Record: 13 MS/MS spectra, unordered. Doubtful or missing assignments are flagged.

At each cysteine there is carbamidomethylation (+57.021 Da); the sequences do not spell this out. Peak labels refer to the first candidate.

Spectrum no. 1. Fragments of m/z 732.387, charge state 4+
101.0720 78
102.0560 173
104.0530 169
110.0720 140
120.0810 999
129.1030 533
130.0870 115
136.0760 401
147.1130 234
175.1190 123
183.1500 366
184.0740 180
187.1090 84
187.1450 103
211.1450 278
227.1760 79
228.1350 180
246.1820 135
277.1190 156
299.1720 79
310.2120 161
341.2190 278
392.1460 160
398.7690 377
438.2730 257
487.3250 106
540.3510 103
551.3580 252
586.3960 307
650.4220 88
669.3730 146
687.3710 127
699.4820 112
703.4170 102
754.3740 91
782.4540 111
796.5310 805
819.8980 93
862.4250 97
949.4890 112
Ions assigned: imm Q 101.0720; imm E 102.0560; imm M 104.0530; imm F 120.0810; y1-H2O 129.1030; y1-NH3 130.0870; imm Y 136.0760; y1 147.1130; internal PI-CO 183.1500; internal PI 211.1450; internal NL 228.1350; y2 246.1820; internal FE 277.1190; internal LAN 299.1720; internal VPI 310.2120; internal IVQ 341.2190; internal FED 392.1460; y7^2+ 398.7690; internal PIVQ 438.2730; y4 487.3250; b5 540.3510; internal PIVQL 551.3580; y5 586.3960; internal PIVQLV 650.4220; y6 699.4820; b6 703.4170; b13^2+ 754.3740; y7 796.5310; b14^2+ 819.8980; b8 949.4890
Candidate: KLANLYMDKETAEMFEDVPIVQLVK as its M+2 isotope 90%
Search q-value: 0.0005
Protein's organism: Neurospora crassa

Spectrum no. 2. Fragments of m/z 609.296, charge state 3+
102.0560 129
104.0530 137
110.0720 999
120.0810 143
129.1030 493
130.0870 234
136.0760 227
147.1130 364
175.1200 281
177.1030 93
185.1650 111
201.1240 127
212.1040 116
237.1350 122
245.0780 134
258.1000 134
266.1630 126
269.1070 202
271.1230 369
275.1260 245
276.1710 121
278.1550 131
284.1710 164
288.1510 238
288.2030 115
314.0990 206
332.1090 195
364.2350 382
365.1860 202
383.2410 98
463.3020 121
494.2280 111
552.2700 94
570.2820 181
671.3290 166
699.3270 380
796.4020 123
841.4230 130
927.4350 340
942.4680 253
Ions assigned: imm E 102.0560; imm M 104.0530; imm H 110.0720; y1-H2O 129.1030; y1-NH3 130.0870; y1 147.1130; y2-H2O 266.1630; internal MH 269.1070; b2-NH3 271.1230; y2 284.1710; b2 288.1510; y4 552.2700; b5 570.2820; a6 671.3290; b6 699.3270; b8 927.4350
Candidate: MRPGQEIDLTMHMHK as its M+2 isotope 99%
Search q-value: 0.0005
Protein's organism: Neurospora crassa

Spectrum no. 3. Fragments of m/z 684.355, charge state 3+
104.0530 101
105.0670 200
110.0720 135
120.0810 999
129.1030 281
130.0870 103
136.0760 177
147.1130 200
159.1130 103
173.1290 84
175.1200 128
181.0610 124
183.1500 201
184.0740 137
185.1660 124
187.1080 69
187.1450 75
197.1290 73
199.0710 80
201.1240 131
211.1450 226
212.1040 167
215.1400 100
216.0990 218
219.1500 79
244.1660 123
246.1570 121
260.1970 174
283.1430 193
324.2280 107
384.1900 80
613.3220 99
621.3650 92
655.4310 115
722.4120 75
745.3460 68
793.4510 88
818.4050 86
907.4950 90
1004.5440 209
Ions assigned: imm F 120.0810; y1-H2O 129.1030; y1-NH3 130.0870; y1 147.1130; b2-NH3 199.0710; b2 216.0990; y2 260.1970; internal PNA 283.1430; internal PLL 324.2280; internal PNAT 384.1900; internal PLLSSD 613.3220; y5 621.3650; y6 722.4120; y7 793.4510; y8 907.4950; y9 1004.5440
Candidate: SQPLLSSDAFPNATFVDLK as its M+1 isotope 90%
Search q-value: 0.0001
Protein's organism: Neurospora crassa

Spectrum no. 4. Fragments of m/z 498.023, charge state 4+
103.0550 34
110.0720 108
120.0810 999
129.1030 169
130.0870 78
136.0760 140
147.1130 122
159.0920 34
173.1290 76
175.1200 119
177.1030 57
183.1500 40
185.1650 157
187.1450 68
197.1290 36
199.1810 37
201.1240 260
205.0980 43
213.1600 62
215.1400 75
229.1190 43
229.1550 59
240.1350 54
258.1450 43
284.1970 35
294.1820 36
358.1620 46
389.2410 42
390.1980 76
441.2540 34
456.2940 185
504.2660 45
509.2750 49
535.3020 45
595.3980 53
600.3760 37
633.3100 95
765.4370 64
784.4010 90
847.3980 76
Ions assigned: imm H 110.0720; imm F 120.0810; y1-H2O 129.1030; y1-NH3 130.0870; y1 147.1130; y2-H2O 258.1450; internal IED 358.1620; y3 389.2410; y4 504.2660; y5 633.3100
Candidate: KIGHITLTGFSSIEDLEK as its M+1 isotope 60%

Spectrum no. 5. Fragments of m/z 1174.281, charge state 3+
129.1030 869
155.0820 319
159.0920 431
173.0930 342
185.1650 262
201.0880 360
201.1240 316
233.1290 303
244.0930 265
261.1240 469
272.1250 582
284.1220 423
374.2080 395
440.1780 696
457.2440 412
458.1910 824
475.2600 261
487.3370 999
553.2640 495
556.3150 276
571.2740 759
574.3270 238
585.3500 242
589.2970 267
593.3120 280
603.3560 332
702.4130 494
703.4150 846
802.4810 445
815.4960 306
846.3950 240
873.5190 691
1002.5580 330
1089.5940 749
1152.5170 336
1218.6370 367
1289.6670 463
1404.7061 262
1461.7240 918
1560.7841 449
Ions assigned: y1-H2O 129.1030; b2-H2O 155.0820; imm W 159.0920; b2 173.0930; internal AE 201.0880; internal SI 201.1240; internal PY-CO 233.1290; internal GDA 244.0930; internal PY 261.1240; internal AEA 272.1250; b3-H2O 284.1220; internal PYL 374.2080; b5-H2O 458.1910; internal PYLT 475.2600; y4 487.3370; b6-H2O 571.2740; internal PYLTV 574.3270; y6 703.4150; y7 802.4810; b8 846.3950; y8 873.5190; y9 1002.5580; y10 1089.5940; y11 1218.6370; y12 1289.6670; y13 1404.7061; y14 1461.7240; y15 1560.7841
Candidate: ATESSIWAEAVKPYLTVIVGDAESEAVTDALRK as its M+1 isotope 90%
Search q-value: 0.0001
Protein's organism: Neurospora crassa

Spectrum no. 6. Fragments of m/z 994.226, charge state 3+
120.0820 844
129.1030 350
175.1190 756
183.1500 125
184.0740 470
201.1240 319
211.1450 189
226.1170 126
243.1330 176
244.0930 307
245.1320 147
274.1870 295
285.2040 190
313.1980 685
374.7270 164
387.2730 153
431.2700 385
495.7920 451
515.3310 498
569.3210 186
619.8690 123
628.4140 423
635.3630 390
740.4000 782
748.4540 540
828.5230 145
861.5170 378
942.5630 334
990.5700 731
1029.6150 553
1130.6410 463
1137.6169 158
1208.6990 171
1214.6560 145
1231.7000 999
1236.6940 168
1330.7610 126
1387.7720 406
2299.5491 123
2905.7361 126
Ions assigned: imm F 120.0820; y1 175.1190; internal VT 201.1240; internal PGA 226.1170; internal LE 243.1330; internal NE 244.0930; y2 274.1870; a3 285.2040; b3 313.1980; b8^2+ 374.7270; y3 387.2730; b9^2+ 431.2700; b10^2+ 495.7920; y4 515.3310; b11^2+ 569.3210; y5 628.4140; b7 635.3630; b14^2+ 740.4000; b8 748.4540; y7 828.5230; b9 861.5170; y8 942.5630; b10 990.5700; y9 1029.6150; y10 1130.6410; y22^2+ 1208.6990; y11-NH3 1214.6560; y11 1231.7000; b12 1236.6940; y12 1330.7610; y13 1387.7720
Candidate: RGVPPGAILEFVNELGVTTSNSIIQIVR as its M+1 isotope 99%
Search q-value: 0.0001
Protein's organism: Neurospora crassa

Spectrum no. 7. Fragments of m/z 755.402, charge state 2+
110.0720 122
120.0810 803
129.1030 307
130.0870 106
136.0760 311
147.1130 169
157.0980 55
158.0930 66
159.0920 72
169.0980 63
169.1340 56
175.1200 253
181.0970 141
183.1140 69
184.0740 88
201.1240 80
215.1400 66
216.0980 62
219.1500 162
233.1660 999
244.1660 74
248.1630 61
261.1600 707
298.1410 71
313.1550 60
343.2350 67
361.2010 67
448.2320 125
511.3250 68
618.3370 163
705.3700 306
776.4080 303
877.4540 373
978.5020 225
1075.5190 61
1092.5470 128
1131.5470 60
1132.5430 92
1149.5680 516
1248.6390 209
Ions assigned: imm F 120.0810; internal VG-CO 129.1030; internal VG 157.0980; y1-NH3 158.0930; imm W 159.0920; y1 175.1200; internal LS-H2O 183.1140; internal LS 201.1240; internal NT 216.0980; a2 233.1660; b2 261.1600; y2 361.2010; y3 448.2320; y5 618.3370; y6 705.3700; y7 776.4080; y8 877.4540; y9 978.5020; y10-NH3 1075.5190; y10 1092.5470; y11-NH3 1132.5430; y11 1149.5680; y12 1248.6390
Candidate: LFVGNTTASGLSWR as its M+1 isotope 99%
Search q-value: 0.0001
Protein's organism: Neurospora crassa

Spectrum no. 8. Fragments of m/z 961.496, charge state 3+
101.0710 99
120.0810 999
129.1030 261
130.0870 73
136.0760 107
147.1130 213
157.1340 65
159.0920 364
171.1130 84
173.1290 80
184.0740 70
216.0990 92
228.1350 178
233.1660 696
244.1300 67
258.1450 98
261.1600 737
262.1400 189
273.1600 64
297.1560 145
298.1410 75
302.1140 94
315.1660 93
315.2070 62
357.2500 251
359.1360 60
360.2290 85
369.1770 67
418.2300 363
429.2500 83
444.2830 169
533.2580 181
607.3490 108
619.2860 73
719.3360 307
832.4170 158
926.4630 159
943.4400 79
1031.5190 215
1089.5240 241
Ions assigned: imm Q 101.0710; imm F 120.0810; y1-H2O 129.1030; y1-NH3 130.0870; y1 147.1130; imm W 159.0920; internal VA 171.1130; internal QS 216.0990; internal VQ 228.1350; a2 233.1660; y2-H2O 244.1300; internal KE 258.1450; b2 261.1600; y2 262.1400; internal VQS-H2O 297.1560; internal WD 302.1140; internal VQS 315.1660; internal WDG 359.1360; b3 360.2290; y4 418.2300; y5 533.2580; y6 719.3360; y7 832.4170; y9 1031.5190
Candidate: FLVQSVAITGDKEFTNVAQIWDGVDK as its M+2 isotope 65% or FLVQSVAITGDKEFTN(+0.98)VAQIWDGVDK as its M+1 isotope 15% or FLVQ(+0.98)SVAITGDKEFTNVAQIWDGVDK as its M+1 isotope 5%
Protein's organism: Neurospora crassa

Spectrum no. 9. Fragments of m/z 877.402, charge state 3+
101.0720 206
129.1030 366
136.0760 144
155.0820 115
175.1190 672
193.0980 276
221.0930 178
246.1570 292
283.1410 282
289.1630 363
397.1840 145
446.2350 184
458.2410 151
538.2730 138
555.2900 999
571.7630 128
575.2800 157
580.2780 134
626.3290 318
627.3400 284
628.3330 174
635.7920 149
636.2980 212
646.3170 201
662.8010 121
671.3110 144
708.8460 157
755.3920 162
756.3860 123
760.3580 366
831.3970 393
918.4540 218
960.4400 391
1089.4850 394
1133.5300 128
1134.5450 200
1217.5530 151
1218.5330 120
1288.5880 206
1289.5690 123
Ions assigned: imm Q 101.0720; y1 175.1190; y2 246.1570; y4 446.2350; b4-H2O 458.2410; b10^2+ 571.7630; y5 575.2800; b11^2+ 635.7920; b11^2+ isotope 636.2980; y6 646.3170; b12-NH3^2+ 662.8010; b12^2+ 671.3110; y7 760.3580; y8 831.3970; y9 960.4400; y10 1089.4850; y11 1217.5530; y12 1288.5880
Candidate: KFEAEHTQGNQAAQEEANAEAEAR as its M+1 isotope 95%
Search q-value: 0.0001
Protein's organism: Neurospora crassa

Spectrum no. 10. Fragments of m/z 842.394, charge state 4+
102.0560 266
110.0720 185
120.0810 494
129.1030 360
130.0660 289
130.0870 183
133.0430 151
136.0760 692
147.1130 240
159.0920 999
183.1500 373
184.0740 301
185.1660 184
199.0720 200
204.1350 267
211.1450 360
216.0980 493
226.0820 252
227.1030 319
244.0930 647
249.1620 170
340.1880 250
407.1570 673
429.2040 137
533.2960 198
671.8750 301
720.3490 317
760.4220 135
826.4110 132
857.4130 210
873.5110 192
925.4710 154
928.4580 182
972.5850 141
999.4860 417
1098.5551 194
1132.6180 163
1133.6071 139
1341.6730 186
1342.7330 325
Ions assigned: imm E 102.0560; imm H 110.0720; imm F 120.0810; y1-H2O 129.1030; y1-NH3 130.0870; imm C(cam) 133.0430; imm Y 136.0760; y1 147.1130; imm W 159.0920; a2 216.0980; b2-H2O 226.0820; b2 244.0930; b3 407.1570; y7^2+ 429.2040; y6 720.3490; y7 857.4130; y8 928.4580; y9 999.4860; y10 1098.5551; y12 1341.6730
Candidate: NEYLVGDRPTIADFSCWGWVAAHGWCGIK as its M+1 isotope 90%
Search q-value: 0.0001
Protein's organism: Neurospora crassa

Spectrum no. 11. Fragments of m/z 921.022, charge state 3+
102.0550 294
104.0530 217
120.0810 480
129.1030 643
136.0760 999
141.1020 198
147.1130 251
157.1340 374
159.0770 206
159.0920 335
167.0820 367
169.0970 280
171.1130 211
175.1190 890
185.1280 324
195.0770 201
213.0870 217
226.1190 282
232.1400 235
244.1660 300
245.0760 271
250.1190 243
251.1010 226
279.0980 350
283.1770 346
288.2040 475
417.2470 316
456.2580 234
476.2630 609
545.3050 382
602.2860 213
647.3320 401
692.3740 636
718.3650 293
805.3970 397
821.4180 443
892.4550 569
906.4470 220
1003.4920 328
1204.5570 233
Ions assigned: imm E 102.0550; imm F 120.0810; imm Y 136.0760; internal GT 159.0770; imm W 159.0920; y1 175.1190; internal DE 245.0760; a2 251.1010; b2 279.0980; y2 288.2040; y3 417.2470; y4 545.3050; y5 692.3740; y6 821.4180; y7 892.4550; y8-H2O 1003.4920
Candidate: YDETSSWGTEDGES(+79.97)DEAEFQELR as its M+1 isotope 55% or YDETS(+79.97)SWGTEDGESDEAEFQELR as its M+1 isotope 10% or YDETSS(+79.97)WGTEDGESDEAEFQELR as its M+1 isotope 10% or YDET(+79.97)SSWGTEDGESDEAEFQELR as its M+1 isotope 5%

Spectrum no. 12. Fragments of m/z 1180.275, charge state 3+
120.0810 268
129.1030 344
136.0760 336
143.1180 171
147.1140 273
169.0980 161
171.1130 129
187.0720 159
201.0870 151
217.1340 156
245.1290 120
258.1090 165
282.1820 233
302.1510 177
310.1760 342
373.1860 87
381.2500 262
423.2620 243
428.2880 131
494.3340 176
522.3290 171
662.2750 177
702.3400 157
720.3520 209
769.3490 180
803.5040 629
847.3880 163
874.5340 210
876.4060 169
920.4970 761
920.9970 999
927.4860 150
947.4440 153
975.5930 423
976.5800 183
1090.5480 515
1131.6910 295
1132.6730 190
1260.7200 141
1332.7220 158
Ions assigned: imm F 120.0810; y1-H2O 129.1030; imm Y 136.0760; a2 143.1180; y1 147.1140; internal AP 169.0980; b2 171.1130; internal AD 187.0720; internal AE 201.0870; internal PF-CO 217.1340; internal PF 245.1290; internal DAA 258.1090; internal PAI 282.1820; internal PFG 302.1510; y2 310.1760; internal PFGA 373.1860; internal PAIV 381.2500; y3 423.2620; internal PAIVL 494.3340; y4 522.3290; y7 803.5040; y8 874.5340; b16^2+ 876.4060; b8 927.4860; b18^2+ 947.4440; y9 975.5930; b9 1090.5480; y11 1131.6910; y12 1260.7200
Candidate: VADKLRDEYPFGASSDAALAEAEGVTAPAIVLYK as its M+1 isotope 90%
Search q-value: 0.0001
Protein's organism: Neurospora crassa

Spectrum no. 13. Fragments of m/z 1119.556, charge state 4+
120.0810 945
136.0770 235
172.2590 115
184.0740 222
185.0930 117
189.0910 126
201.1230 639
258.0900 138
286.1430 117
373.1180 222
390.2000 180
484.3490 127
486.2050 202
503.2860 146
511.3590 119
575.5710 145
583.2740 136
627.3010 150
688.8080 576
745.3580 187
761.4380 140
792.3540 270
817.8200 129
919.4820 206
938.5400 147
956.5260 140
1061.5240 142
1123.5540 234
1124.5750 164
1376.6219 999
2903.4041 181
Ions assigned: imm F 120.0810; a2 201.1230; internal PC 258.0900; internal PCD 373.1180; y4 390.2000; internal LPCD 486.2050; y5 503.2860; internal PEVQE 583.2740; y12^2+ 688.8080; y13^2+ 745.3580; y7 792.3540; y12 1376.6219
Candidate: DLDQNTGTAEILRLPEVQETVTSDFLVLPCDLVCELGADK as its M+1 isotope 50% or DLDQN(+0.98)TGTAEILRLPEVQETVTSDFLVLPCDLVCELGADK 5%

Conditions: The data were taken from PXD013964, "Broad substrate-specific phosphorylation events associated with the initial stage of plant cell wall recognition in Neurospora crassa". This sample is of Neurospora crassa origin. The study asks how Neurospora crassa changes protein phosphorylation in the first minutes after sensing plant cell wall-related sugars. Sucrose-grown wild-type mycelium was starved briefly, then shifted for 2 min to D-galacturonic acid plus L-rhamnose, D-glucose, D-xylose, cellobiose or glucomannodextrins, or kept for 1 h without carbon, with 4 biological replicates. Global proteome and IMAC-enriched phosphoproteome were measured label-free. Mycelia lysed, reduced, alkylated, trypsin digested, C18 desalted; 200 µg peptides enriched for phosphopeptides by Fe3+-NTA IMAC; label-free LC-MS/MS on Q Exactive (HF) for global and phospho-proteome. Digestion protease: trypsin.